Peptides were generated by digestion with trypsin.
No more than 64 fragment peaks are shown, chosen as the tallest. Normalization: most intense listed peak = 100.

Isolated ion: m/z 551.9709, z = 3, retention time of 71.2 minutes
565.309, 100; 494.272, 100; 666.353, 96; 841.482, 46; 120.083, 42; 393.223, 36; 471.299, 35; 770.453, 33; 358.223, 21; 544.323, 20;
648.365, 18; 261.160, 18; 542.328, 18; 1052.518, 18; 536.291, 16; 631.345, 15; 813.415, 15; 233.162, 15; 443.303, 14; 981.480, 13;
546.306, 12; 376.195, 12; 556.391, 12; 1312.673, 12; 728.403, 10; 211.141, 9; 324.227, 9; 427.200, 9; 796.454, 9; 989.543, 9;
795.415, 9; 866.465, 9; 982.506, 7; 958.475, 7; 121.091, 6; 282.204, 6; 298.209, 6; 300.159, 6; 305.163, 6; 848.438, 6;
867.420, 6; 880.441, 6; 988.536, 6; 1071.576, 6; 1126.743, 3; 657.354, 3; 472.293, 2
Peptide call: LPIFIADAFTATAFR (very high, 99%)
Elemental formula: C80H120N18O20 | Calculated mass: 1652.8926 Da | Mass error: -1.1 ppm | Matched intensity: 78% | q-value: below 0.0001
Fragment matches: immonium F = 120.083, b2 = 211.141, int. IF-CO = 233.162, int. IF = 261.160, y2-NH3 = 305.163, b3 = 324.227, y3-NH3 = 376.195, y3 = 393.223, a4 = 443.303, b4 = 471.299, y4 = 494.272, int. PIFIA = 542.328, p-NH3³⁺ = 546.306, y5 = 565.309, int. PIFIAD = 657.354, y6 = 666.353, b7 = 770.453, y7-H2O = 795.415, y7 = 813.415, b8 = 841.482, y8-H2O = 866.465, y8-NH3 = 867.420, y9-H2O = 981.480, b9 = 988.536, y10-H2O = 1052.518, b10-H2O = 1071.576, y12-H2O = 1312.673